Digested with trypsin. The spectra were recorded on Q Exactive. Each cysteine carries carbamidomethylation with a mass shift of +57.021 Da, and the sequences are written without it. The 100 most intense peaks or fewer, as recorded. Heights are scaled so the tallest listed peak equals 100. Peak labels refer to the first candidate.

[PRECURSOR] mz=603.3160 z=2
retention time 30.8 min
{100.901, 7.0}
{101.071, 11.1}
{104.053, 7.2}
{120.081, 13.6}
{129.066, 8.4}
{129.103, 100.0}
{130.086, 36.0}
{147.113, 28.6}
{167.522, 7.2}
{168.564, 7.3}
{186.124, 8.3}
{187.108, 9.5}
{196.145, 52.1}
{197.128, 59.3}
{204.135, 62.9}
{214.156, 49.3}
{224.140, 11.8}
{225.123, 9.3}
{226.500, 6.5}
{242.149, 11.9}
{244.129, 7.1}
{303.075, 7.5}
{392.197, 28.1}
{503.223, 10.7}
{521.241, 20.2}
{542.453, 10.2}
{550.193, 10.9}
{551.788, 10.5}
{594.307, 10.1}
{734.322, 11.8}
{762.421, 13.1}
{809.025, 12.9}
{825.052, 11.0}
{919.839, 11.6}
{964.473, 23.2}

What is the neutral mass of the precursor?
Mass (neutral) 1204.617 Da, computed as (m/z − 1.00728) × 2.

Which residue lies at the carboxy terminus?
Lysine (K).

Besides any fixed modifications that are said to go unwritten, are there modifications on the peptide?
The answer is no.

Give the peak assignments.
mz,ion
129.103,y1-H2O
204.135,y2
214.156,a2
130.086,y1-NH3
147.113,y1
392.197,y4
964.473,y9
521.241,y5
762.421,y7
242.149,b2
224.140,b2-H2O
101.071,a1
503.223,y5-H2O
594.307,precursor-H2O++
187.108,y2-NH3
225.123,b2-NH3
186.124,y2-H2O
104.053,imm(M)
244.129,DK internal

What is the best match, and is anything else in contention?
QLSDKLEGMGK 0.99

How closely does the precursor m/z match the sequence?
theoretical_mz=603.3134; error=+4.4 ppm.

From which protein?
proton-translocating NAD(P)(+) transhydrogenase (pntB, S5ZVB0, Treponema pedis), residues 336 to 346.